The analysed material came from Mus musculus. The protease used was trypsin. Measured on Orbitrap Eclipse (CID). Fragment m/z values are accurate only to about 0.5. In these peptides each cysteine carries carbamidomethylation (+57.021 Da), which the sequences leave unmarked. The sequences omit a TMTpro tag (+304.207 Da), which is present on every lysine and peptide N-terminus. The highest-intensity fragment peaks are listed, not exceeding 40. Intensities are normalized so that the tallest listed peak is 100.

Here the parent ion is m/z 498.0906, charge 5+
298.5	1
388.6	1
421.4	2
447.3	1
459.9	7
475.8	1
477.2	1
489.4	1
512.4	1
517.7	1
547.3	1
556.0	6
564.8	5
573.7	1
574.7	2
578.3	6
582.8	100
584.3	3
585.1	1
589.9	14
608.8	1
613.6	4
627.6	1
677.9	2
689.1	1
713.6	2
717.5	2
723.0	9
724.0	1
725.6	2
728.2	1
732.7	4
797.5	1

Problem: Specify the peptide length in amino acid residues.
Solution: The peptide has 14 residues.

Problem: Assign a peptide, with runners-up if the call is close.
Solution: KRPAAEDSSSQNKR 0.99

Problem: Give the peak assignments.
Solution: y7 2+ = 556.0; y13 3+ = 584.3; y8 2+ = 613.6; b8 2+ = 732.7

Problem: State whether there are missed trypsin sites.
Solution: 2 left uncut: after K1 and K13.

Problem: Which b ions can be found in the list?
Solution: b8.

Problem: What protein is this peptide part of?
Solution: Cyclin-dependent kinase inhibitor 1B (Cdkn1b, P46414), residues 153 to 166.

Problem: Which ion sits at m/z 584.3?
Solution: The signal at m/z 584.3 corresponds to y13 3+, namely the last 13 residues (RPAAEDSSSQNKR), charge 3+.